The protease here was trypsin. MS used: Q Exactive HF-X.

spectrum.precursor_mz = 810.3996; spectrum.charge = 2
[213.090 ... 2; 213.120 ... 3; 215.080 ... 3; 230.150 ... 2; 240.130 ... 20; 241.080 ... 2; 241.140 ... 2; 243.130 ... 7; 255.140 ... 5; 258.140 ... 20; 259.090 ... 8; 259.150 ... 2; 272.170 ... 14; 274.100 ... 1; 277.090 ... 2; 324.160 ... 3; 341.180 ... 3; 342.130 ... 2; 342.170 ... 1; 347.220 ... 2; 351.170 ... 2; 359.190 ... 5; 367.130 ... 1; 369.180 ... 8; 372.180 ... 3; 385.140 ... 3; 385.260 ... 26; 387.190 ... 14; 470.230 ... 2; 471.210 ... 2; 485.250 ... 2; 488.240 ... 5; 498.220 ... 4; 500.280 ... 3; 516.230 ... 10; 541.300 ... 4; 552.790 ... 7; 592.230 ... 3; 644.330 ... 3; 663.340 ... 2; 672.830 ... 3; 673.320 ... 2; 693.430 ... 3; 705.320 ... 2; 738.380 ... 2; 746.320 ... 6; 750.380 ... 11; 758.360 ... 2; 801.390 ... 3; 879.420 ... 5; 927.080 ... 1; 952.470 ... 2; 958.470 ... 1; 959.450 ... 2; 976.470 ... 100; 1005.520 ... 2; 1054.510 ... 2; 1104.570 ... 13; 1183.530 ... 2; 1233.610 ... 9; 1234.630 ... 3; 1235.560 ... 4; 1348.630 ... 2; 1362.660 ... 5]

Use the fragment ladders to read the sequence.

The 2+ precursor at m/z 810.3996 corresponds to a neutral mass of 1618.785 Da.

Start at 19.018 (water plus a proton) and follow the y series from the C-terminus:
y2 272.170: +253.152 = a mass that would fit P + R
y3 385.260: +113.090 = L/I
y4 500.280: +115.020 = D
y5 663.340: +163.060 = Y
y6 750.380: +87.040 = S
y7 879.420: +129.040 = E
y8 976.470: +97.050 = P
y9 1104.570: +128.100 = K
y10 1233.610: +129.040 = E
y11 1362.660: +129.050 = E
Going from the last y ion to the whole peptide (MH+): 257.13 = a mass that would fit A + W, or E + K, or R + T

b series, reading in from the N-terminus, initial value a proton (1.007):
b? 258.140: +257.133 = a mass that would fit A + W, or E + K, or R + T
b? 387.190: +129.050 = E
b? 516.230: +129.040 = E
b? 644.330: +128.100 = K
b? 1235.560: +591.230 = a gap, not read here
b? 1348.630: +113.070 = L/I
From the last b ion up to MH+ less water: 253.15 = a mass that would fit P + R

What the steps support is {257.133}EEKPESYDL{253.152}; they leave the rest open. L = Leu or Ile.

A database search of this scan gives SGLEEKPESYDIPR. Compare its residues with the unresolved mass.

257.133 Da is SGL, whose residues add up to 257.138.
253.152 Da is PR, whose residues add up to 253.154.
Calculated mass 1618.784 Da; observed 1618.785 Da.

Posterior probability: 0.99
Fragment assignments: 272.170 (y2+); 385.260 (y3+); 500.280 (y4+); 663.340 (y5+); 750.380 (y6+); 879.420 (y7+); 976.470 (y8+); 1104.570 (y9+); 552.790 (y9++); 1233.610 (y10+); 1362.660 (y11+); 738.380 (y12++); 258.140 (b3+); 387.190 (b4+); 516.230 (b5+); 644.330 (b6+); 1235.560 (b11+); 1348.630 (b12+); 958.470 (y8-H2O+); 959.450 (y8-NH3+); 672.830 (y11-H2O++); 673.320 (y11-NH3++); 758.360 (y13-NH3++); 240.130 (b3-H2O+); 369.180 (b4-H2O+); 498.220 (b5-H2O+); 470.230 (b9-H2O++); 230.150 (a3+); 801.390 (prec-H2O++); 372.180 (int. LEE); 592.230 (int. PESYD)